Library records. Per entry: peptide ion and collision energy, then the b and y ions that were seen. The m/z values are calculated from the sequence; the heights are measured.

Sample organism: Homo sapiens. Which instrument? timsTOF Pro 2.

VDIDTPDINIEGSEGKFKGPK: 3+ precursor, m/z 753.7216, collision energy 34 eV
productMz 301.187 | rel 216 | label y_3
productMz 328.187 | rel 270 | label b_3
productMz 443.214 | rel 282 | label b_4
productMz 544.261 | rel 299 | label b_5
productMz 576.350 | rel 37 | label y_5
productMz 695.870 | rel 245 | label y_13^2
productMz 704.445 | rel 299 | label y_6
productMz 752.412 | rel 340 | label y_14^2
productMz 756.341 | rel 170 | label b_7
productMz 761.467 | rel 133 | label y_7
productMz 809.925 | rel 303 | label y_15^2
productMz 858.452 | rel 999 | label y_16^2
productMz 869.425 | rel 162 | label b_8
productMz 908.976 | rel 709 | label y_17^2
productMz 966.489 | rel 970 | label y_18^2
productMz 1023.031 | rel 531 | label y_19^2
productMz 1034.563 | rel 531 | label y_10
productMz 1080.545 | rel 303 | label y_20^2
productMz 1163.605 | rel 245 | label y_11
productMz 1498.691 | rel 91 | label b_14

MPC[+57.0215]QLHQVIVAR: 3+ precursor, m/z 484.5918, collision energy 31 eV
productMz 411.751 | rel 413 | label y_7^2
productMz 448.199 | rel 524 | label b_7^2
productMz 458.309 | rel 364 | label y_4
productMz 468.293 | rel 796 | label y_8^2
productMz 497.733 | rel 598 | label b_8^2
productMz 532.322 | rel 456 | label y_9^2
productMz 557.377 | rel 999 | label y_5
productMz 612.338 | rel 376 | label y_10^2
productMz 630.274 | rel 512 | label b_5
productMz 660.864 | rel 592 | label y_11^2
productMz 685.436 | rel 271 | label y_6
productMz 822.494 | rel 833 | label y_7
productMz 935.578 | rel 327 | label y_8
productMz 1063.637 | rel 333 | label y_9

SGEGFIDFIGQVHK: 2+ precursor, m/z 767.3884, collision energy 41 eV
productMz 274.103 | rel 670 | label b_3
productMz 284.172 | rel 414 | label y_2
productMz 331.125 | rel 755 | label b_4
productMz 478.193 | rel 719 | label b_5
productMz 511.299 | rel 999 | label y_4
productMz 568.320 | rel 755 | label y_5
productMz 591.277 | rel 779 | label b_6
productMz 681.404 | rel 500 | label y_6
productMz 828.473 | rel 585 | label y_7
productMz 943.500 | rel 926 | label y_8
productMz 966.457 | rel 707 | label b_9
productMz 1056.584 | rel 816 | label y_9
productMz 1151.537 | rel 536 | label b_11
productMz 1203.652 | rel 231 | label y_10
productMz 1250.605 | rel 828 | label b_12
productMz 1260.674 | rel 292 | label y_11

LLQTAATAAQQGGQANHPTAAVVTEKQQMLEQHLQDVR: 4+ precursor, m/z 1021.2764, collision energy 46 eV
productMz 227.175 | rel 434 | label b_2
productMz 274.187 | rel 434 | label y_2
productMz 355.234 | rel 302 | label b_3
productMz 389.214 | rel 400 | label y_3
productMz 456.282 | rel 335 | label b_4
productMz 517.273 | rel 311 | label y_4
productMz 527.319 | rel 400 | label b_5
productMz 598.356 | rel 165 | label b_6
productMz 630.357 | rel 325 | label y_5
productMz 698.854 | rel 349 | label y_11^2
productMz 699.404 | rel 273 | label b_7
productMz 770.441 | rel 132 | label b_8
productMz 841.478 | rel 146 | label b_9
productMz 891.452 | rel 519 | label y_14^2
productMz 895.474 | rel 226 | label y_7
productMz 969.536 | rel 141 | label b_10
productMz 991.510 | rel 236 | label y_16^2
productMz 1024.517 | rel 212 | label y_8
productMz 1097.595 | rel 221 | label b_11
productMz 1137.601 | rel 122 | label y_9
productMz 1154.616 | rel 151 | label b_12
productMz 1162.605 | rel 999 | label y_20^2
productMz 1211.131 | rel 335 | label y_21^2
productMz 1211.638 | rel 368 | label b_13
productMz 1268.642 | rel 316 | label y_10
productMz 1339.696 | rel 212 | label b_14

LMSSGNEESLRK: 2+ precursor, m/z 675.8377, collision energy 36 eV
productMz 632.373 | rel 216 | label y_5
productMz 761.415 | rel 803 | label y_6
productMz 875.458 | rel 711 | label y_7
productMz 932.480 | rel 999 | label y_8
productMz 1019.512 | rel 659 | label y_9
productMz 1106.544 | rel 566 | label y_10
productMz 1237.584 | rel 536 | label y_11

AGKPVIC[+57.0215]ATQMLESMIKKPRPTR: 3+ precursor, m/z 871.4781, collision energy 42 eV
productMz 257.161 | rel 524 | label b_3
productMz 373.219 | rel 450 | label y_3
productMz 453.282 | rel 450 | label b_5
productMz 566.366 | rel 708 | label b_6
productMz 626.373 | rel 699 | label y_5
productMz 700.357 | rel 558 | label b_13^2
productMz 728.427 | rel 682 | label y_12^2
productMz 797.434 | rel 858 | label b_8
productMz 857.976 | rel 999 | label y_14^2
productMz 882.563 | rel 92 | label y_7
productMz 1024.034 | rel 666 | label y_17^2
productMz 1042.557 | rel 533 | label b_19^2
productMz 1080.576 | rel 541 | label y_18^2
productMz 1120.607 | rel 433 | label b_20^2
productMz 1130.110 | rel 599 | label y_19^2
productMz 1178.637 | rel 924 | label y_20^2